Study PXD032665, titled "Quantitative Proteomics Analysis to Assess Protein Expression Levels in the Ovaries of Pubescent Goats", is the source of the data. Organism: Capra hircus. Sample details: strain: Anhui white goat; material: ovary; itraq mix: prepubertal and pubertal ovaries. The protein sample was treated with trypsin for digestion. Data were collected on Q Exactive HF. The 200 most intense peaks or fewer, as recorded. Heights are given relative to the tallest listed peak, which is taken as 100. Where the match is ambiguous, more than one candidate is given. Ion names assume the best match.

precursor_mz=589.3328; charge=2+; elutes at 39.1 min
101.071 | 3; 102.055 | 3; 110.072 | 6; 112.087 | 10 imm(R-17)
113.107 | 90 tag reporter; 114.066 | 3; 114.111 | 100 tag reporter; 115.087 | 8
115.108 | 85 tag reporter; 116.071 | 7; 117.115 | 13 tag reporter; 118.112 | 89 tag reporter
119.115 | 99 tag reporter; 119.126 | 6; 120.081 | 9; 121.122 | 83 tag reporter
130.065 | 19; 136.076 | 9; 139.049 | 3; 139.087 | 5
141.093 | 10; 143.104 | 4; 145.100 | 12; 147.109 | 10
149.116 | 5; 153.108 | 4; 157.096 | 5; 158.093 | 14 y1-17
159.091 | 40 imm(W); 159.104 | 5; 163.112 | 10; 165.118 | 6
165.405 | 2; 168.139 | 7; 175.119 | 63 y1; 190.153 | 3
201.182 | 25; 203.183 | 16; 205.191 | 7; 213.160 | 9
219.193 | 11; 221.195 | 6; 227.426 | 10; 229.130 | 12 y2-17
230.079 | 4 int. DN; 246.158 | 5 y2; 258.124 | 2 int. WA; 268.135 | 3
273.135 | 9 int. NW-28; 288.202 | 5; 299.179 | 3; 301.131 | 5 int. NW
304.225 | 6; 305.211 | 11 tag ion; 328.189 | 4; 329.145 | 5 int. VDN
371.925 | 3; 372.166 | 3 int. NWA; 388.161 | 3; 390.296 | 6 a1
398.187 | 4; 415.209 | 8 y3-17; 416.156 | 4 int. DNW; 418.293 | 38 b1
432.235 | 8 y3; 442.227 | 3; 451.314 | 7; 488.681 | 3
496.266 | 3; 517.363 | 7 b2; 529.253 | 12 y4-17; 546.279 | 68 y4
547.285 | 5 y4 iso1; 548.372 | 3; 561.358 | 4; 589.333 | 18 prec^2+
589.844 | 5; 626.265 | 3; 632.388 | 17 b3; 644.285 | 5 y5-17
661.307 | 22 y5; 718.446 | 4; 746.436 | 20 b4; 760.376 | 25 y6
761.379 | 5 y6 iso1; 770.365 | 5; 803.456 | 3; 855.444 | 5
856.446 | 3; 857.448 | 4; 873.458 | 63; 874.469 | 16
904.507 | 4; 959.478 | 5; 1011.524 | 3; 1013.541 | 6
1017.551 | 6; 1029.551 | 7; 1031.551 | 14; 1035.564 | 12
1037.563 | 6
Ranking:
- (itraq8)-LVDNWAR, 99%
Calculated mass: 1176.6558 Da
Precursor mass error: -4.0 ppm
Intensity explained: 68%
Backbone bonds with an ion: 6 of 6
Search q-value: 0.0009